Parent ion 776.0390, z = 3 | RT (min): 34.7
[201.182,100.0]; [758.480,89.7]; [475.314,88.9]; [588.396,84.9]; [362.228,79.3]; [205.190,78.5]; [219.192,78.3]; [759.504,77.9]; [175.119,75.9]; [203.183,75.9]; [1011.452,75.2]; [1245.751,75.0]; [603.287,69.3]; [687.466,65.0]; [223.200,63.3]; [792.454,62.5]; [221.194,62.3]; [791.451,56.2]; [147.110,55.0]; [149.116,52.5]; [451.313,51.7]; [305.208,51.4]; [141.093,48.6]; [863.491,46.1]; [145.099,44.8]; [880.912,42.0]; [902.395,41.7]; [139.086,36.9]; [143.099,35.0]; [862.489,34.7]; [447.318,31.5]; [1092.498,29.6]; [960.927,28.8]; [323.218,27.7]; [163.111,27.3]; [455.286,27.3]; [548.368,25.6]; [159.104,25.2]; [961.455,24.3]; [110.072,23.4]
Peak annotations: 175.12 y1+ | 902.40 y8+ | 603.29 y10++ | 880.91 y15++ | 960.93 y16++
Rank 1: (+304.21)-TC(+57.02)PDTLEFRPC(+57.02)GPGC(+57.02)VR
Assignment confidence: 90%
Modifications: an iTRAQ 8-plex tag on the N-terminus, carbamidomethylation on C2, carbamidomethylation on C11 and carbamidomethylation on C15
Chemical formula: C90[13C]7H156N29[15N]O30S3
Mass error: -0.8 ppm
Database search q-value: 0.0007
Observed mass: 2325.095 Da
Order not shown by the fragments: P3-E7, F8-R9, P10-V16

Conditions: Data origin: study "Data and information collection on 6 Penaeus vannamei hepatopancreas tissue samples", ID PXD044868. The sample was sourced from Penaeus vannamei. The sample: material: hepatopancreas; treatment: white spot syndrome virus infection; time: 12 h post infection. Peptides were generated by digestion with trypsin. Run on Q Exactive HF.